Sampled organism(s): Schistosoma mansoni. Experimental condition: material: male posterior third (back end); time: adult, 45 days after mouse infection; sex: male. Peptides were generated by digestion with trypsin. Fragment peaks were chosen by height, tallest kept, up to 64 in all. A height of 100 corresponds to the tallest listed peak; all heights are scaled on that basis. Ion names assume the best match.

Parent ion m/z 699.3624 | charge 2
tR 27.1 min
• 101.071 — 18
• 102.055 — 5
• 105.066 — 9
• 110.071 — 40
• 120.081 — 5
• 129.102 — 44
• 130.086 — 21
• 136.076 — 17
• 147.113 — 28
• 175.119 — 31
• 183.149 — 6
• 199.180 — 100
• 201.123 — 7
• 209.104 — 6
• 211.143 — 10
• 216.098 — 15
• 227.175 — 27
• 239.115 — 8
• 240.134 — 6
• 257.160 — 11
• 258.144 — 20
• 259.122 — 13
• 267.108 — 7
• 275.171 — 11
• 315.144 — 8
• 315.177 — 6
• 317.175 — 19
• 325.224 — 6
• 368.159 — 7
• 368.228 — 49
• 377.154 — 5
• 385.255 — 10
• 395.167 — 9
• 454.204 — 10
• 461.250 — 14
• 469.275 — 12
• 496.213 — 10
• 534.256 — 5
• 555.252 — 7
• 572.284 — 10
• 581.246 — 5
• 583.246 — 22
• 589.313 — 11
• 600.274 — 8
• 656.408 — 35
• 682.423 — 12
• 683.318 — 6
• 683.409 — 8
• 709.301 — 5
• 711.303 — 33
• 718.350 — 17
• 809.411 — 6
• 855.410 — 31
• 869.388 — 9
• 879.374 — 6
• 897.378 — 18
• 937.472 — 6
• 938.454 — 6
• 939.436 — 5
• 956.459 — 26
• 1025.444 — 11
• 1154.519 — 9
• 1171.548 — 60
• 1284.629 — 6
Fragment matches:
147.113: y1 +K
275.171: y2 +Q
461.250: y3 +W
589.313: y4 +Q
718.350: y5 +E
855.410: y6 +H
956.459: y7 +T
1171.548: y9 +SQ
1284.629: y10 +I
227.175: b2 +II
809.411: b7
937.472: b8 +Q
129.102: y1-H2O
130.086: y1-NH3
257.160: y2-H2O
258.144: y2-NH3
572.284: y4-NH3
938.454: y7-H2O
939.436: y7-NH3
1154.519: y9-NH3
199.180: a2
201.123: int IS
216.098: int SQ
239.115: int TH
267.108: int HE
315.144: int QW
368.159: int THE
377.154: int HEQ-H2O
395.167: int HEQ
454.204: int SQTH
496.213: int QTHE
581.246: int HEQW
101.071: imm. Q
102.055: imm. E
110.071: imm. H
Best match: IISQTHEQWQK
How sure: 0.99
Modifications: none
Chemical formula: C62H96N18O19
Error: +0.2 ppm
Intensity explained: 62%
Bonds covered: 9 of 10
Protein: Inorganic pyrophosphatase (A0A3Q0KVG2)
Neutral mass: 1396.710 Da
Order not fixed by the main ion series: S3-Q4